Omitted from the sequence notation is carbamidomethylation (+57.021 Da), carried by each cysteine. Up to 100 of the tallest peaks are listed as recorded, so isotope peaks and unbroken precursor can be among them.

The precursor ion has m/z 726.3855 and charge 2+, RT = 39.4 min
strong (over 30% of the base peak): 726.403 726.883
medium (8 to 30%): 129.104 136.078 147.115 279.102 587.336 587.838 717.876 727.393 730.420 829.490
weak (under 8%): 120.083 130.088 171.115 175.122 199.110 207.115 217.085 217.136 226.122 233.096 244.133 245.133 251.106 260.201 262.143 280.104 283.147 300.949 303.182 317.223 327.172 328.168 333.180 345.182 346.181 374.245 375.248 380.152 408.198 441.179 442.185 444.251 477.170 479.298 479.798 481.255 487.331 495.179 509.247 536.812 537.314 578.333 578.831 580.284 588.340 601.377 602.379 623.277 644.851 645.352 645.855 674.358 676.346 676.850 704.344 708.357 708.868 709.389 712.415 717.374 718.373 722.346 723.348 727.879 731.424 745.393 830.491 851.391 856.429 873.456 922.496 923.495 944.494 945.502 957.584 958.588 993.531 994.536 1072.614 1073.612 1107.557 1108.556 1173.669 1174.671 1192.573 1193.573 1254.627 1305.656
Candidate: YDTDKVENLGGLK
Estimated confidence: 0.99
Modified residues: none
Error: +17.9 ppm
Intensity explained: 47%
Bond coverage: 12 of 12
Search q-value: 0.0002
Neutral mass: 1450.756 Da
Order taken from the database: none
Labelled peaks:
- y1, 147.12
- y2, 260.20
- y3, 317.22
- y4, 374.25
- y5, 487.33
- y6, 601.38
- y7, 730.42
- y8, 829.49
- y9, 957.58
- y9^2, 479.30
- y10, 1072.61
- y10^2, 536.81
- y11, 1173.67
- y11^2, 587.34
- y12^2, 644.85
- b2, 279.10
- b3, 380.15
- b4, 495.18
- b5, 623.28
- b6, 722.35
- b7, 851.39
- b11, 1192.57
- b12, 1305.66
- y1-H2O, 129.10
- y1-NH3, 130.09
- y7-H2O, 712.42
- y11-H2O^2, 578.33
- b4-H2O, 477.17
- a2, 251.11
- precursor-H2O^2, 717.37
- precursor-NH3^2, 717.88
- internal-LG, 171.12
- internal-DT, 217.09
- internal-DK, 244.13
- internal-TDK-H2O, 327.17
- internal-TDK, 345.18
- internal-TDKV, 444.25
- Imm-Y, 136.08
- b2 iso1, 280.10
- y4 iso1, 375.25
- y9^2 iso1, 479.80
- y10^2 iso1, 537.31
- y11-H2O^2 iso1, 578.83
- y11^2 iso1, 587.84
- y11^2 iso2, 588.34
- y6 iso1, 602.38
- y12^2 iso1, 645.35
- y12^2 iso2, 645.86
- precursor-NH3^2 iso1, 718.37
- b6 iso1, 723.35
- y7 iso1, 731.42
- y8 iso1, 830.49
- y9 iso1, 958.59
- y10 iso1, 1073.61
- y11 iso1, 1174.67
- b11 iso1, 1193.57
Apparently also in the isolation window: TPFYAQAGGQVADK (2+, m/z 726.87): b2 199.11, y2 262.14, y3 333.18, b3 346.18, b4 509.25, b5 580.28, y7 674.36, y8 745.39, y9 873.46, y10 944.49, y11 1107.56, y12 1254.63

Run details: The peptides result from digestion with trypsin. MS instrument: Q Exactive HF-X | fragmentation: HCD.